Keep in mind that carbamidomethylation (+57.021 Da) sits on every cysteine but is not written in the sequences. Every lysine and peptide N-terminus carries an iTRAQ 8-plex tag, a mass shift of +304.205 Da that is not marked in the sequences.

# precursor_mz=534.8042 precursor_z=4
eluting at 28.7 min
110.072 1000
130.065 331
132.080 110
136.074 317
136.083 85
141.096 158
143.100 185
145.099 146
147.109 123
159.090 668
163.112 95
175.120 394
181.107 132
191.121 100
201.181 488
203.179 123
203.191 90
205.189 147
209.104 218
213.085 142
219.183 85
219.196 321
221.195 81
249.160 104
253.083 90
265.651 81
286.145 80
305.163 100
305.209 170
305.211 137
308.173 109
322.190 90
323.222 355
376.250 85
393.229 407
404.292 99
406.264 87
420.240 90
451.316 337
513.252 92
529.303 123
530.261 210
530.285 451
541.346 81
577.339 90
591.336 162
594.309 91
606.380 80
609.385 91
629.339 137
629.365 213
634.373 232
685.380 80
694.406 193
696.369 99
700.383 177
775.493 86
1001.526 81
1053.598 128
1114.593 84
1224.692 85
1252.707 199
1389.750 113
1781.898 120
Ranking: {"TEVLGAEPDLLN(deam)GAK": "25%"}
Neutral mass: 2135.188 Da
Peak annotations:
305.21,whole tag
406.26,b(1)
451.32,y(1)
606.38,a(3)
634.37,b(3)
694.41,y(4)
1389.75,y(11)

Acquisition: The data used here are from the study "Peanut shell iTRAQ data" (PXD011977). The material is from Arachis hypogaea. Conditions of this sample: run type: fraction series; material: shell; extract: high-pH reversed-phase peptide fraction; itraq channels: mixed treatment conditions. Proteolysis: trypsin. The instrument in this experiment was TripleTOF 5600.